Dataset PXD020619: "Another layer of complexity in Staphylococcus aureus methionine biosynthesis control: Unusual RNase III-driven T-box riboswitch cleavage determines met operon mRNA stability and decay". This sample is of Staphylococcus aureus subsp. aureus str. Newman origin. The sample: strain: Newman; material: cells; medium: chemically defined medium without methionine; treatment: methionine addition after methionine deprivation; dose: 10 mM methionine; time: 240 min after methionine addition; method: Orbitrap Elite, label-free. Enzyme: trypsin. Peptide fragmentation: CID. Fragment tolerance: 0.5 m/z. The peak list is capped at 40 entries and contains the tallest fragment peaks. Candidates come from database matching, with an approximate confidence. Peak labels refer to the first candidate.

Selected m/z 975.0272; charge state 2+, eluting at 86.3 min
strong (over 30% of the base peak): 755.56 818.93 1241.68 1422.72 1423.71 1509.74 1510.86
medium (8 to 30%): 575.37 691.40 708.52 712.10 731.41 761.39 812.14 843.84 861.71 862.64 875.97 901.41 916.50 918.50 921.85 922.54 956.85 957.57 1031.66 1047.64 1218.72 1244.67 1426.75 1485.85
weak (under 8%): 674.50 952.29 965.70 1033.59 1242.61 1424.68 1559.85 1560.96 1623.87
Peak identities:
- 575.37: y5
- 674.50: y6
- 761.39: y7
- 901.41: b8
- 918.50: y16^2
- 1031.66: y9-17
- 1423.71: y12
- 1424.68: y12 13C
- 1560.96: b14
- 1623.87: y14
First choice: LLVISPYDK(+58.01)TSVADIEK
Confidence: moderate
Observed mass: 1948.040 Da